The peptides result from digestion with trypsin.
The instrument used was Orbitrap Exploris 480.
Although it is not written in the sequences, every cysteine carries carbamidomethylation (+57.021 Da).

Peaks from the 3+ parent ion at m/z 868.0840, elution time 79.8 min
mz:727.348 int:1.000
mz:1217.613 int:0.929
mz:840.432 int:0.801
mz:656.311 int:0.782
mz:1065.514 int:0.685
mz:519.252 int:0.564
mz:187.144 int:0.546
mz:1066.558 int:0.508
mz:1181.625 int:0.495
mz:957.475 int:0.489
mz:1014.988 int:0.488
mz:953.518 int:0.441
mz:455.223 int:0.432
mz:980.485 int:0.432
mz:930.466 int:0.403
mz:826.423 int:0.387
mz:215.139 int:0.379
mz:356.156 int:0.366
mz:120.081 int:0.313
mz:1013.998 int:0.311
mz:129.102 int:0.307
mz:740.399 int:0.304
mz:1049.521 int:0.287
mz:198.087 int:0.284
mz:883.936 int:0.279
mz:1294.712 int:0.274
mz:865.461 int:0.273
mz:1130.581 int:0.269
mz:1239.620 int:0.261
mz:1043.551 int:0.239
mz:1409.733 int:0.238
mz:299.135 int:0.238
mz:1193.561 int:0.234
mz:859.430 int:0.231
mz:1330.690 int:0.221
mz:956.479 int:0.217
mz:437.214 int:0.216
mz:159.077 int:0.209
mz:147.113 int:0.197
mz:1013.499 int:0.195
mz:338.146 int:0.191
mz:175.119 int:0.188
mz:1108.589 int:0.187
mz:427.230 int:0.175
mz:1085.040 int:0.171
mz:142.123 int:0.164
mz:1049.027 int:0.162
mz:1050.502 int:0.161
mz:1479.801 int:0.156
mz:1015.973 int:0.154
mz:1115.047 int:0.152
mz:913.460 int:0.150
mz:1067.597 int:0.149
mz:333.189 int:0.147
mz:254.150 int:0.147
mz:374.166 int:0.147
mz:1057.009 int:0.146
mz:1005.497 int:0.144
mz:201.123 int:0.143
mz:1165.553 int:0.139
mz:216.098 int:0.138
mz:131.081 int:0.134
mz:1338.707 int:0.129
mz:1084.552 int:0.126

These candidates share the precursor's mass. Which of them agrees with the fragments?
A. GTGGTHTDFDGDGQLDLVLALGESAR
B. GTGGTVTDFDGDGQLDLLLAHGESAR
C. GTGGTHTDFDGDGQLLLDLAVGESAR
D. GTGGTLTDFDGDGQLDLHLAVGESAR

Answer: B
Match counts for b and y ions: 8 for A, 20 for B, 8 for C and 8 for D.

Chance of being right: 99%
Interpreted peaks:
ion	m/z
y7+	727.348
y8+	840.432
y6+	656.311
y20++	1065.514
y5+	519.252
y11+	1181.625
y18++	957.475
y19++	1014.988
y9+	953.518
b6-H2O+	455.223
y16++	826.423
b5-H2O+	356.156
immonium F	120.081
y14++	740.399
b3-H2O+	198.087
y17++	883.936
y12+	1294.712
b2+	159.077
y1+	175.119
y14+	1479.801
y21++	1115.047
y3+	333.189
b5+	374.166
internal TV	201.123
b3+	216.098
a2+	131.081
Further peaks fit a co-eluting peptide: FGTTISSLADLNGDGLR, charge 2, m/z 868.94; its peaks: y8+ 859.430, y9+ 930.466, y10+ 1043.551, y11+ 1130.581, y12+ 1217.613, y13+ 1330.690